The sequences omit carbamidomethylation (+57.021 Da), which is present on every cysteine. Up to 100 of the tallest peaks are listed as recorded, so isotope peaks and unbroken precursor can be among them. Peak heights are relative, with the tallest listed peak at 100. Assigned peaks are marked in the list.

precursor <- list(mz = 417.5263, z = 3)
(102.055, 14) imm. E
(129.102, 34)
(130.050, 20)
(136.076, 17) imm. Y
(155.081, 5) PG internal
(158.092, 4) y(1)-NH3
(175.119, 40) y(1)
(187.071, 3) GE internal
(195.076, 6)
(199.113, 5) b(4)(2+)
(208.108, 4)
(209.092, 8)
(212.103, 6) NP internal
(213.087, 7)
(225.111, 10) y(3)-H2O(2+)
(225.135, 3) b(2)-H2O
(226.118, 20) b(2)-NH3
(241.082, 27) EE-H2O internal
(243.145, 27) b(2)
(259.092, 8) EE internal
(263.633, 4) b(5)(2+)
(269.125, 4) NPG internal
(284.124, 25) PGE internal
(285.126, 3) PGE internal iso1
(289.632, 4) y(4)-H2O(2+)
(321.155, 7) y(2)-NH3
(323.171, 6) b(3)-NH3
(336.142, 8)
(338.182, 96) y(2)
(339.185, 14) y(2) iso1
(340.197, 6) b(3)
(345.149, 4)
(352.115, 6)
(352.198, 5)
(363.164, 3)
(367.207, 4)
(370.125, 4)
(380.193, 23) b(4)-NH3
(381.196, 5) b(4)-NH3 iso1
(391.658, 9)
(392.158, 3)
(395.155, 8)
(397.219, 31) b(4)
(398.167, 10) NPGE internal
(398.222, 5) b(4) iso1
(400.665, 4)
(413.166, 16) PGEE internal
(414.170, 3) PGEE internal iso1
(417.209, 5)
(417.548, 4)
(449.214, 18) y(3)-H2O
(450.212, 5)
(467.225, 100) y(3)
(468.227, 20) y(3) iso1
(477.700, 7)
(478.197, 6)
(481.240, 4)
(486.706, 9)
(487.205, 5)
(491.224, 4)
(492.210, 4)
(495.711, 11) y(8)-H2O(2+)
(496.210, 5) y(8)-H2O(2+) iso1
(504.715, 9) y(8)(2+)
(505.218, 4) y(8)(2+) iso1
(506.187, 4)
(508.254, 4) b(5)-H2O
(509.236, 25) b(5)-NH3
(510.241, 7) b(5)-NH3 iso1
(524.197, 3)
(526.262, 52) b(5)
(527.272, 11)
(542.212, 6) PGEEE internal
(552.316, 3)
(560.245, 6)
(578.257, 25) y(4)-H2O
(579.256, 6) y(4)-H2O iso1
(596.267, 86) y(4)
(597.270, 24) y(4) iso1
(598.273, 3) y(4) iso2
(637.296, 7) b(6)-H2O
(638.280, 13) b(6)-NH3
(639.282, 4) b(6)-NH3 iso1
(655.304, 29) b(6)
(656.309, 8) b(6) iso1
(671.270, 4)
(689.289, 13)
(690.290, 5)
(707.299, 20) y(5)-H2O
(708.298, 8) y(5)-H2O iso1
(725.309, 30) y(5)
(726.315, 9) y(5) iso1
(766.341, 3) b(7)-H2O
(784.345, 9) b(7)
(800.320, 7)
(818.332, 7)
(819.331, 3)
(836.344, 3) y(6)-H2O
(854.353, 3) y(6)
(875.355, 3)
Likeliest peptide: KNPGEEEEYR
Posterior probability: 99%
Modifications: none
Calculated monoisotopic mass: 1249.5575 Da
Mass error: -0.3 ppm
Precursor neutral mass: 1249.557 Da

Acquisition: The sample: run type: standard. Fragmentation | HCD. Origin: chemical peptide synthesis.